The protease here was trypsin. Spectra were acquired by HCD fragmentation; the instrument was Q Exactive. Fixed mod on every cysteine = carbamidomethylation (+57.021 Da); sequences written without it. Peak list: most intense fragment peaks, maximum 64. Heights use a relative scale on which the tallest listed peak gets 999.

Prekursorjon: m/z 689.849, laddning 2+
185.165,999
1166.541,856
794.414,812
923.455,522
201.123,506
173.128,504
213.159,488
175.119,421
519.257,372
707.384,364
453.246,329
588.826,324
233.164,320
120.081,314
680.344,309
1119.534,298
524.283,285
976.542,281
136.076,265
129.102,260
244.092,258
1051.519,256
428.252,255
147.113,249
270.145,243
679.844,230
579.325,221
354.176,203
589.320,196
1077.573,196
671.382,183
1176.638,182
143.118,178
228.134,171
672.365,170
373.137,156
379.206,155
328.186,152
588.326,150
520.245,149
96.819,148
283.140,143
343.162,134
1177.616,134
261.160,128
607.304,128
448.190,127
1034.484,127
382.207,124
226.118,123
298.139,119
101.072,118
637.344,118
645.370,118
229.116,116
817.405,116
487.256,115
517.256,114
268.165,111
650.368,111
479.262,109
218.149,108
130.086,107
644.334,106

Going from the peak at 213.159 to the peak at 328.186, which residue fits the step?
Peak-to-peak difference 115.027; matches aspartate (D), residue mass 115.027.

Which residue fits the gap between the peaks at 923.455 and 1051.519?
That is a gap of 128.064, so it matches glutamine (Q) (residue mass 128.059).

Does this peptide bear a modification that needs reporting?
No, nothing to report.

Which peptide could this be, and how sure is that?
IVDQESGASLGFR, confident

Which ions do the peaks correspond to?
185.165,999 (a2)
1166.541,856 (y11)
794.414,812 (y8)
923.455,522 (y9)
201.123,506 (?)
173.128,504 (?)
213.159,488 (b2)
175.119,421 (y1)
519.257,372 (?)
707.384,364 (y7)
453.246,329 (?)
588.826,324 (?)
233.164,320 (?)
120.081,314 (immonium F)
680.344,309 (?)
1119.534,298 (?)
524.283,285 (?)
976.542,281 (?)
136.076,265 (?)
129.102,260 (?)
244.092,258 (?)
1051.519,256 (y10)
428.252,255 (?)
147.113,249 (?)
270.145,243 (?)
679.844,230 (?)
579.325,221 (y5)
354.176,203 (?)
589.320,196 (?)
1077.573,196 (?)
671.382,183 (?)
1176.638,182 (?)
143.118,178 (?)
228.134,171 (?)
672.365,170 (?)
373.137,156 (internal DQE)
379.206,155 (y3)
328.186,152 (b3)
588.326,150 (?)
520.245,149 (?)
96.819,148 (?)
283.140,143 (?)
343.162,134 (internal VDQ)
1177.616,134 (?)
261.160,128 (?)
607.304,128 (?)
448.190,127 (?)
1034.484,127 (y10-NH3)
382.207,124 (?)
226.118,123 (?)
298.139,119 (?)
101.072,118 (immonium Q)
637.344,118 (?)
645.370,118 (?)
229.116,116 (?)
817.405,116 (?)
487.256,115 (?)
517.256,114 (y10-H2O++)
268.165,111 (?)
650.368,111 (y6)
479.262,109 (?)
218.149,108 (?)
130.086,107 (?)
644.334,106 (?)

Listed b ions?
b2 and b3.